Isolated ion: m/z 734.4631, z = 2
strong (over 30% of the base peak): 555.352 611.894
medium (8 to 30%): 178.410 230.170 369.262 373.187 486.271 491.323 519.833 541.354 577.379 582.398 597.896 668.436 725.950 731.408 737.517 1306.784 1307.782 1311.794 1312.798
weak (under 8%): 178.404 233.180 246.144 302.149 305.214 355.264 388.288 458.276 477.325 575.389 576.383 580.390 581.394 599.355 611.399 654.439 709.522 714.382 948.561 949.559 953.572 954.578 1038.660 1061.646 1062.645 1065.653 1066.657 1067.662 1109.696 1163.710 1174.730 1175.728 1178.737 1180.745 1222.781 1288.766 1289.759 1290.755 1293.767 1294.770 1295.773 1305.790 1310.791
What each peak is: 246.144 [y2 +LN], 731.408 [y7], 737.517 [b1 +[+304.2071]-K[+304.2071]], 1038.660 [b4 +PFG], 519.833 [b4(2+)], 1109.696 [b5 +A], 555.352 [b5(2+)], 1222.781 [b6 +I], 611.894 [b6(2+)], 668.436 [b7(2+) +L], 714.382 [y7-NH3], 709.522 [a1], 725.950 [precursor-NH3(2+)], 302.149 [int PFG], 373.187 [int PFGA], 486.271 [int PFGAI], 599.355 [int PFGAIL], 305.214 [whole tag]
Ranked matches:
* [+304.2071]-K[+304.2071]PFGAILN - 90%
PTMs: a TMTpro tag on the N-terminus and a TMTpro tag on K1
Explained intensity: 53%
Taxon: Homo sapiens
Measured neutral mass: 1466.912 Da
Specificity: one end was not made by the enzyme

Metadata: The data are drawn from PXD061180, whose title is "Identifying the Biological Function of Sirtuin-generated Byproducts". Material from Homo sapiens was analysed. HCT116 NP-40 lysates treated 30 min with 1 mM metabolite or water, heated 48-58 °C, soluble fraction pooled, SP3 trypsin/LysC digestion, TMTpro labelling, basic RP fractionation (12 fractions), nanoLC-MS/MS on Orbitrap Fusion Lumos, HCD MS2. The sample: strain: HCT116; material: cell lysate; extract: soluble fraction after 48-58 °C heat gradient; multiplexed treatments: water control, O-acetyl-ADP-ribose, ADP-ribose, nicotinamide, NAD, AMP (1 mM each). Protein cleavage by trypsin. Fragmentation: HCD; instrument: Orbitrap Fusion Lumos.